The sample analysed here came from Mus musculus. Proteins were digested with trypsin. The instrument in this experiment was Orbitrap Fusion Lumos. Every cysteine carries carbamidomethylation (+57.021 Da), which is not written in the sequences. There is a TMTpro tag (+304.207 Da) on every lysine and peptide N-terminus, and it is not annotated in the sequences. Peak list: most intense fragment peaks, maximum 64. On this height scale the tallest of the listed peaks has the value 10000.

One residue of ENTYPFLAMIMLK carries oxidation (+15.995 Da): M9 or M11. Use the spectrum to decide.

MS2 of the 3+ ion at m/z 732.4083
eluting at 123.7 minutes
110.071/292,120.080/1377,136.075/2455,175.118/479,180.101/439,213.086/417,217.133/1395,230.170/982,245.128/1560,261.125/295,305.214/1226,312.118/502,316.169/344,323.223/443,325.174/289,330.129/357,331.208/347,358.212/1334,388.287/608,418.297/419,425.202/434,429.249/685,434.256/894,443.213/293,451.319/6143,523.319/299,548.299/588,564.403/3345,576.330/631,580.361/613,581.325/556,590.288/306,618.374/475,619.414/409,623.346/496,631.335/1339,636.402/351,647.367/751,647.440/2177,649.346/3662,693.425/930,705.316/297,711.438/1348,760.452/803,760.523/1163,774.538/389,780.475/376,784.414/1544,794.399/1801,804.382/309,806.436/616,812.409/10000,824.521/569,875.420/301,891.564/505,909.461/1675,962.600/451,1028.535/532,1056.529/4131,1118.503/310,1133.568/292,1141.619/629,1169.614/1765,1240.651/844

Localization to M11 is in line with y3 at 711.438 and y4 at 824.521; localization to M9 is not. The site is M11, that is, ENTYPFLAMIM(+15.99)LK.

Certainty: secure
Ion assignments: y1 (451.319), y2 (564.403), y3 (711.438), y4 (824.521), b1 (434.256), b2 (548.299), b3 (649.346), b4 (812.409), b5 (909.461), b6 (1056.529), b7 (1169.614), b8 (1240.651), y3-CH4SO (647.440), y3-H2O (693.425), y4-CH4SO (760.523), y5-CH4SO (891.564), y6-CH4SO (962.600), b3-H2O (631.335), b4-H2O (794.399), a4 (784.414), a6 (1028.535), a7 (1141.619), internal PF-CO (217.133), internal PF (245.128), internal IM(+15.99) (261.125), internal LAM (316.169), internal PFL (358.212), internal PFLA (429.249), Imm-F (120.080), Imm-Y (136.075), whole tag (305.214)